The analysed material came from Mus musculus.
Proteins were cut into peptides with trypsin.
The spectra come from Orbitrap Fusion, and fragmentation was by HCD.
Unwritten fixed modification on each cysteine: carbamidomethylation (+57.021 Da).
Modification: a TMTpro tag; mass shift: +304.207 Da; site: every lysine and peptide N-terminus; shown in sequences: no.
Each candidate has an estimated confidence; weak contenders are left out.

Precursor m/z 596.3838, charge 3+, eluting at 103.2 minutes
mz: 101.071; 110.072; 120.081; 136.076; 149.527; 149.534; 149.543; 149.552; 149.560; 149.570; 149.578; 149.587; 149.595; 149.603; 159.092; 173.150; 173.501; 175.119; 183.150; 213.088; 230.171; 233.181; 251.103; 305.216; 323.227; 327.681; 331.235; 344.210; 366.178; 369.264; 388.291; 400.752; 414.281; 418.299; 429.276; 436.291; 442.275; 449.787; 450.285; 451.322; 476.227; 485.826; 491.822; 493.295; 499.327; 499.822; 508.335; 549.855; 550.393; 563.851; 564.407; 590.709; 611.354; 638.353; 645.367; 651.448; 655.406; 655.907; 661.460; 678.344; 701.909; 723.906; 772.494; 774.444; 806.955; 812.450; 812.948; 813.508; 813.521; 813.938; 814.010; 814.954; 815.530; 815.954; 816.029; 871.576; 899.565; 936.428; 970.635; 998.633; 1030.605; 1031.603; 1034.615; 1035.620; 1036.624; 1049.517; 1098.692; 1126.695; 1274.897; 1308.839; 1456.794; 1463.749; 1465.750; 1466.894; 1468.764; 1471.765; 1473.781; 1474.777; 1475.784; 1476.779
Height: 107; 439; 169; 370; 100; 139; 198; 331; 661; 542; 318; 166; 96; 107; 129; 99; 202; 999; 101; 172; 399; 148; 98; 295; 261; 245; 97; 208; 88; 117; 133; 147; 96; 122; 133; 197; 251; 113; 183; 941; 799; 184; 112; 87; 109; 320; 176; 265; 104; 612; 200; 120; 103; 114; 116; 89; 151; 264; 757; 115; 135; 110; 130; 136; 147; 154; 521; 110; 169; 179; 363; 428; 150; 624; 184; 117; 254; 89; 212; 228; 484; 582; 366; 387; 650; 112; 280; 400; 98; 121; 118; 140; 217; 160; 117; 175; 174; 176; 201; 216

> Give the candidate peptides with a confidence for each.
RPEIVVQPLK
Confidence: 0.99
Alternatives: none

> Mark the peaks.
451.322 (y1+); 661.460 (y3+); 563.851 (b7++); 1126.695 (b7+); 499.822 (b6++); 305.216 (whole tag); 1098.692 (a7+); 899.565 (b5+); 998.633 (b6+); 970.635 (y6-NH3+); 344.210 (b3++); 564.407 (y2+); 450.285 (b5++); 655.406 (y9-NH3++); 400.752 (b4++); 772.494 (y4-NH3+); 590.709 (precursor-NH3+++); 871.576 (a5+); 101.071 (Q immonium); 331.235 (y3++)

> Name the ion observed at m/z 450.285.
The peak at m/z 450.285 belongs to b5++, i.e. the first 5 residues (RPEIV), charge 2+.

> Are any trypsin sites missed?
Zero.

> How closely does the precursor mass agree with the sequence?
Calc. m/z 596.3848, error -1.7 ppm.

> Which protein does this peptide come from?
MAGUK p55 subfamily member 7 (Mpp7, Q8BVD5), residues 302 to 311.